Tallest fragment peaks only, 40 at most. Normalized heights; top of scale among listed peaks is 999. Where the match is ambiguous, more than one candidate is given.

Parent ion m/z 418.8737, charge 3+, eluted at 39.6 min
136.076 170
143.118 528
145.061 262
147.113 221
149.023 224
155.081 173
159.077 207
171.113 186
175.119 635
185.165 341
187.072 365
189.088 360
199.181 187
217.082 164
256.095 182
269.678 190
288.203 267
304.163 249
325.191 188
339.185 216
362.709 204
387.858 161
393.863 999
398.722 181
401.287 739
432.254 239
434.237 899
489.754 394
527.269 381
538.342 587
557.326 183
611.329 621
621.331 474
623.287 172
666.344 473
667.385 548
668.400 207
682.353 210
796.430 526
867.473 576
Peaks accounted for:
145.06 int(GS)
159.08 int(GE-CO)
175.12 y1
187.07 int(GE)
269.68 y4²⁺
288.20 y2
325.19 y5-H2O²⁺
398.72 y6²⁺
401.29 y3
434.24 y7²⁺
489.75 y8-H2O²⁺
527.27 y9²⁺
538.34 y4
667.39 y5
796.43 y6
867.47 y7
Candidate peptides:
- GGSGEAEEHLIR [0.99]
Elemental formula: C51H83N17O20; Matched intensity: 49%; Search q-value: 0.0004; Protein match: Lymphocyte-specific protein 1 (Lsp1, P19973); Position in protein: 150-161; Peptide ends: one end was not made by the enzyme

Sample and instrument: The sample material stems from Mus musculus. Digestion was done with trypsin. Instrument = Orbitrap Exploris 480; fragmentation = HCD.